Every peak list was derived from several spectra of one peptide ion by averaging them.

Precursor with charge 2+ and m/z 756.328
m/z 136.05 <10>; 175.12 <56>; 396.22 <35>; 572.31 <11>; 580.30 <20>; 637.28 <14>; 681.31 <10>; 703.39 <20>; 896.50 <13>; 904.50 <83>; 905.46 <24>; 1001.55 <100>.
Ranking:
1. QASGS(ph)PSGGSDAAIAR, likely
2. QAS(ph)GSPSGGSDAAIAR, unlikely
These differ only in where the modification sits.
Peak assignments for the leading candidate:
m/z 136.05 <10> "?"; 175.12 <56> "y1"; 396.22 <35> "?"; 572.31 <11> "?"; 580.30 <20> "a6"; 637.28 <14> "?"; 681.31 <10> "?"; 703.39 <20> "y7"; 896.50 <13> "b10"; 904.50 <83> "y10"; 905.46 <24> "y10+i"; 1001.55 <100> "y11".

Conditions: The sample is from Zea mays. Precursors were fragmented using HCD. Fragment masses are of low resolution, good to about 0.5 m/z.